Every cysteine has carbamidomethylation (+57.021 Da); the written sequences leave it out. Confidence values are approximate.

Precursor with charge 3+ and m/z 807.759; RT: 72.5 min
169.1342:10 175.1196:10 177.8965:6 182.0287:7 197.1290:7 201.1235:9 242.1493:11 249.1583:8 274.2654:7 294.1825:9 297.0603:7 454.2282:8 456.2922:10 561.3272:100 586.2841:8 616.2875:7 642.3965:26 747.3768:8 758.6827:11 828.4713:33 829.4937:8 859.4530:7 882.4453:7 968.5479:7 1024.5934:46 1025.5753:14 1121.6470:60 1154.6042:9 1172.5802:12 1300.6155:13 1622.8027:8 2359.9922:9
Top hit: LSSPFHAFFHEPPVWSVALPR (prob. 90%)
Explained intensity: 68%; Backbone bonds with an ion: 8 of 20; Taxon: Drosophila melanogaster; Measured neutral mass: 2420.255 Da; Order taken from the database: L1-S2, S3-H10, P13-V14, S16-V17, A18-P20
Ions assigned:
y10^2+ 561.3272
y10 1121.6470
y9 1024.5934
y7 828.4713
y6 642.3965
b11 1300.6155
y1 175.1196
y4 456.2922
int PV-CO 169.1342
int PPV 294.1825
b2 201.1235
b10^2+ 586.2841
int PV 197.1290

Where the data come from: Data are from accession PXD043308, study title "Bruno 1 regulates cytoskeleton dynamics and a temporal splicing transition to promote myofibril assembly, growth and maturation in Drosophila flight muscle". Species sampled: Drosophila melanogaster. Digestion: trypsin. The measurements used Q Exactive HF as the mass spectrometer and HCD for fragmentation.